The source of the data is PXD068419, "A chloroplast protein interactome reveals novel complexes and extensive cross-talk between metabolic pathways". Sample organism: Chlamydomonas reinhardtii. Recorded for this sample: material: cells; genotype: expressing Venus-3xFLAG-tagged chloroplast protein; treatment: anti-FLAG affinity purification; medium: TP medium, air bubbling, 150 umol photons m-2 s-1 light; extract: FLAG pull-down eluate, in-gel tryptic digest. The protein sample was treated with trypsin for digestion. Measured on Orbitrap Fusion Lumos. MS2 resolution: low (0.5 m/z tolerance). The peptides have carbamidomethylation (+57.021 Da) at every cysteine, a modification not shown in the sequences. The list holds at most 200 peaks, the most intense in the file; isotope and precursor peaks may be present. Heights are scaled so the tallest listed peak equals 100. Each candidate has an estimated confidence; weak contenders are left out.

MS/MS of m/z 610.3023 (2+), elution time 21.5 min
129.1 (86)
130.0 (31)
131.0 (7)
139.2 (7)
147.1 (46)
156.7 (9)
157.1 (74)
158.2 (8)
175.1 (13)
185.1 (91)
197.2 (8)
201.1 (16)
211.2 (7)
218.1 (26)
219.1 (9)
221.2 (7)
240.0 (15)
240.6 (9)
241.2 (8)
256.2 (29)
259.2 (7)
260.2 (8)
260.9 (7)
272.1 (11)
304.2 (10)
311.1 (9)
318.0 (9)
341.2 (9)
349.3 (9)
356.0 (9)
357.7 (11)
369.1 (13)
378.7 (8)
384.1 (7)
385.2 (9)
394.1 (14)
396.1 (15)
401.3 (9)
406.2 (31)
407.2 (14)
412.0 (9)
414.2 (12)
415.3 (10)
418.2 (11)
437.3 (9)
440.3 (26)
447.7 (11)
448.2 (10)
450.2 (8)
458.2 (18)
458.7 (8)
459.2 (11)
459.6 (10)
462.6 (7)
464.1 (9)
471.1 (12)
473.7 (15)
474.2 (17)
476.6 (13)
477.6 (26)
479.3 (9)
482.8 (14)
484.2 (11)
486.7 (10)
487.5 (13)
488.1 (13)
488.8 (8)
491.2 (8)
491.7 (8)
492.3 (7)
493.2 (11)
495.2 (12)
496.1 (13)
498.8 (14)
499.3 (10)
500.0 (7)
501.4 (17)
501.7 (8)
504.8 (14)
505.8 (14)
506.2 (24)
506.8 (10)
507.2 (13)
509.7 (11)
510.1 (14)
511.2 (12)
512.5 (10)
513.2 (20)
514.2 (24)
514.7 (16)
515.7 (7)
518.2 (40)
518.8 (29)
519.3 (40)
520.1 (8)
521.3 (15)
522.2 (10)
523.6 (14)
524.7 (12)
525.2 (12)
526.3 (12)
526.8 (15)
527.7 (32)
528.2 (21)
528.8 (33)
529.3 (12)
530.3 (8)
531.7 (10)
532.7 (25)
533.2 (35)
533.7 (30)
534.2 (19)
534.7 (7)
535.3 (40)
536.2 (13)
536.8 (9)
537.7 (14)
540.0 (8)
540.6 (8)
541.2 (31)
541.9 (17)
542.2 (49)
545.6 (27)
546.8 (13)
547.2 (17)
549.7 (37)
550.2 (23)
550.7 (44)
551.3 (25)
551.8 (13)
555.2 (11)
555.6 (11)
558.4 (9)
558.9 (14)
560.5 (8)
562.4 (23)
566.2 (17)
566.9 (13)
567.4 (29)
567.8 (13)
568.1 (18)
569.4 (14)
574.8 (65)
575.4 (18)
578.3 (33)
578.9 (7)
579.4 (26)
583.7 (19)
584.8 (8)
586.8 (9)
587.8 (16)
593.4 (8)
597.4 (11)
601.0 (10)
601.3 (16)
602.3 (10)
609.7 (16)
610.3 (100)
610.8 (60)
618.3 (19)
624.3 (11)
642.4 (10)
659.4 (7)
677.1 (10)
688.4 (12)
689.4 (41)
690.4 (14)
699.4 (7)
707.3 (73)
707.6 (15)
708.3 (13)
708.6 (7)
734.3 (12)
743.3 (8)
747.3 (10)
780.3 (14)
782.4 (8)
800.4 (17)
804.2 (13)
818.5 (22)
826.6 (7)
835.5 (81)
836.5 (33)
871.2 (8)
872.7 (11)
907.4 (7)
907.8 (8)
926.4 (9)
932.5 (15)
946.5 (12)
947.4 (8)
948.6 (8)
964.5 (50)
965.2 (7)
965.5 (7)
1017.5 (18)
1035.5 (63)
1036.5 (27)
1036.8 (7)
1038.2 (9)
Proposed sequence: ALAEKEGDGMAK
Posterior probability: 99%
Molecular formula: C50H86N14O19S
Theoretical neutral mass: 1218.5914 Da
Backbone bonds with an ion: 11 of 11
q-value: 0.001
Protein match: Dihydrolipoyl dehydrogenase (CHLRE_01g016514v5, A0A2K3E5S1)
Protein positions: 487-498
Precursor neutral mass: 1218.590 Da
Ion assignments: y1-H2O (129.1), y1 (147.1), a2 (157.1), b2 (185.1), y2 (218.1), b3 (256.2), y3 (349.3), b4 (385.2), y4 (406.2), y10 2+ (518.2), y5 (521.3), y11 2+ (574.8), y6 (578.3), precursor-H2O 2+ (601.3), b6 (642.4), b7 (699.4), y7 (707.3), y8 (835.5), y8 isotope (836.5), y9 (964.5), y10 (1035.5), y10 isotope (1036.5)